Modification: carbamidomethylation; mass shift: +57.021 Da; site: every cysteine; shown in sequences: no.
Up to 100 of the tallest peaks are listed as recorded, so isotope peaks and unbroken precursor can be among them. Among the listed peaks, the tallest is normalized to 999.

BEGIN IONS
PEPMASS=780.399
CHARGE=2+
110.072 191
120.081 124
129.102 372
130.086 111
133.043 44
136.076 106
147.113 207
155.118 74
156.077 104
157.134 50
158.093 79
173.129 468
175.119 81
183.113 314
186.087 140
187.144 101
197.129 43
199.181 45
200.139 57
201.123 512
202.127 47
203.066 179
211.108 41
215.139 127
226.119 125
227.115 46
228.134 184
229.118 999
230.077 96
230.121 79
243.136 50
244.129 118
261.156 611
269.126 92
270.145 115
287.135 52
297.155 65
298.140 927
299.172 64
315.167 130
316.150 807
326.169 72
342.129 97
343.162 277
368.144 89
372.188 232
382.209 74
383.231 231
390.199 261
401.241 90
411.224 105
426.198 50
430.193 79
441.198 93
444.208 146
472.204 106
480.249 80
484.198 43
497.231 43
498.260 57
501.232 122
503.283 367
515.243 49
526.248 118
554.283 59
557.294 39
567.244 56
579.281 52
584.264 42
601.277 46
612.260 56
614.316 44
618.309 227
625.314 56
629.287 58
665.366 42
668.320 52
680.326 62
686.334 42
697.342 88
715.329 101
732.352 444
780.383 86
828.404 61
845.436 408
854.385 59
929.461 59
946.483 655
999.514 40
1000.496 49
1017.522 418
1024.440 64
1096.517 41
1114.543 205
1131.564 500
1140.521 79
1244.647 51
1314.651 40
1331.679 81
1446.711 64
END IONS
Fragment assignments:
  147.11 y1+ +K
  261.16 y2+ +N
  390.20 y3+ +E
  503.28 y4+ +L
  618.31 y5+ +D
  732.35 y6+ +N
  845.44 y7+ +L
  946.48 y8+ +T
  1017.52 y9+ +A
  1131.56 y10+ +N
  1244.65 y11+ +L
  1331.68 y12+ +S
  1446.71 y13+ +D
  229.12 b2+ +ID
  316.15 b3+ +S
  614.32 b6+ +LNA
  129.10 y1-H2O+
  130.09 y1-NH3+
  244.13 y2-NH3+
  372.19 y3-H2O+
  601.28 y5-NH3+
  715.33 y6-NH3+
  828.40 y7-NH3+
  929.46 y8-NH3+
  999.51 y9-H2O+
  1000.50 y9-NH3+
  1114.54 y10-NH3+
  1314.65 y12-NH3+
  211.11 b2-H2O+
  298.14 b3-H2O+
  411.22 b4-H2O+
  526.25 b5-NH3+
  201.12 a2+
  158.09 internal NA-CO
  186.09 internal NA
  187.14 internal TL-CO
  197.13 internal TL-H2O
  200.14 internal LN-CO
  203.07 internal DS
  215.14 internal TL
  228.13 internal LN
  230.08 internal ND
  243.14 internal LE
  269.13 internal NAT-H2O
  287.14 internal NAT
  297.16 internal SLN-H2O
  299.17 internal LNA
  315.17 internal SLN
  343.16 internal LND
  430.19 internal DSLN
  444.21 internal TLND
  472.20 internal NDLE
  202.13 a2+ M+1
  230.12 b2+ M+1
Possible identities:
  IDSLNATLNDLENK (99%)
Chemical formula: C65H110N18O26
Theoretical neutral mass: 1558.7839 Da
Explained intensity: 74%
Bonds covered: 13 of 13
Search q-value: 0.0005
Observed mass: 1558.783 Da
Residues whose order the peaks leave open: none

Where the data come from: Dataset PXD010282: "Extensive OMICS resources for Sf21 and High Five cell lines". The study covers Spodoptera frugiperda and Trichoplusia ni. Conditions of this sample: strain: Sf21; material: cells; extract: tryptic peptides, high pH reversed-phase prefractionated; method: MaxQuant Andromeda peak list, HCD FTMS. Proteolytic enzyme: trypsin. Peaks come from MaxQuant's processed lists, in which most multiply charged fragments are given as 1+.